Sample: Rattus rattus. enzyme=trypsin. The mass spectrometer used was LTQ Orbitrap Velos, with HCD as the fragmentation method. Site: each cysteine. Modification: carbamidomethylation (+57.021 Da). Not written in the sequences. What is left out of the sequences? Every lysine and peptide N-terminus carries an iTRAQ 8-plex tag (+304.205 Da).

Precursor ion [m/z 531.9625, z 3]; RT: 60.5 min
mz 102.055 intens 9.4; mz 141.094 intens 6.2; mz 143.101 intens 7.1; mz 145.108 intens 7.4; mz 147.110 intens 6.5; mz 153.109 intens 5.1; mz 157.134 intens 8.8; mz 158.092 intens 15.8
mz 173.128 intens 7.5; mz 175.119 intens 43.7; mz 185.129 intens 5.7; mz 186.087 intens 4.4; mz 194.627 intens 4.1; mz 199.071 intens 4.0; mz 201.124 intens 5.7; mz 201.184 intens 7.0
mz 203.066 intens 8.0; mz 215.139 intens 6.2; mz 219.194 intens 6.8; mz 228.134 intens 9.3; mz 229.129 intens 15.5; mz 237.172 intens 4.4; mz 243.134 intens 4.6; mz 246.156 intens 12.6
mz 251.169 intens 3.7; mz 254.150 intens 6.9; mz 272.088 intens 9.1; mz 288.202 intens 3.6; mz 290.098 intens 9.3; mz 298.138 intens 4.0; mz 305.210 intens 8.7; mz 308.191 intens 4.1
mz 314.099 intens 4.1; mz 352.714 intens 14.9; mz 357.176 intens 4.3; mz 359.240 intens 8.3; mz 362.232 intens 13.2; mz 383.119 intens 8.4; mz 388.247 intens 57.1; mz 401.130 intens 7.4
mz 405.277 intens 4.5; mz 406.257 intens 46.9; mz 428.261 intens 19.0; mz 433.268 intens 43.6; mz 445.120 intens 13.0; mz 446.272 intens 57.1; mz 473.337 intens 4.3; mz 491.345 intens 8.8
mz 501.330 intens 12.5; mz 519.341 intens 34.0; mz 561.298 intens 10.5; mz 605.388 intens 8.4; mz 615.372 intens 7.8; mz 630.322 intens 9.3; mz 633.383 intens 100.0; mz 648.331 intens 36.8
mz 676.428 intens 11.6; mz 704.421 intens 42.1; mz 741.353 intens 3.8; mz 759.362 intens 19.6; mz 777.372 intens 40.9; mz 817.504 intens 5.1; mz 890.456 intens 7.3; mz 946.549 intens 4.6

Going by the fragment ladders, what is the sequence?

Given a precursor m/z of 531.9625 and a charge of 3+, the neutral mass equals 1592.866 Da.

In the y series, reading runs from the C-terminus and begins at water plus a proton (19.018):
y1 175.119: +156.101 = R
y2 246.156: +71.037 = A
y3 359.240: +113.084 = L/I
y4 446.272: +87.032 = S
y5 561.298: +115.026 = D
y6 648.331: +87.033 = S
y7 777.372: +129.041 = E
y8 890.456: +113.084 = L/I
Gap from the last y ion to MH+: 703.42 = unidentified residues

b-ion ladder, read starting at the N-terminus, from a single proton (1.007):
b1 406.257: +405.250 = T with the terminal +304.21
b2 519.341: +113.084 = L/I
b3 633.383: +114.042 = N
b4 704.421: +71.038 = A
b5 817.504: +113.083 = L/I
b6 946.549: +129.045 = E

The match is the peptide TLNALESDSLAR. Its calculated mass is 1592.868 Da. The masses do not tell L from I, so that choice is not read from the ladders.

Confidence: very high
Peak annotations:
Imm-E	102.055
int AL-CO	157.134
y1-NH3	158.092
int SL-CO	173.128
y1	175.119
int AL	185.129
int NA	186.087
int SL	201.124
int SD	203.066
int LE-CO	215.139
int LN	228.134
y2-NH3	229.129
int LE	243.134
y2	246.156
int SDS-H2O	272.088
int SDS	290.098
tag ion	305.210
y3	359.240
b1	406.257
y4-H2O	428.261
y4	446.272
a2	491.345
b2-H2O	501.330
b2	519.341
y5	561.298
a3	605.388
b3-H2O	615.372
y6-H2O	630.322
b3	633.383
y6	648.331
a4	676.428
b4	704.421
y7-H2O	759.362
y7	777.372
b5	817.504
y8	890.456
b6	946.549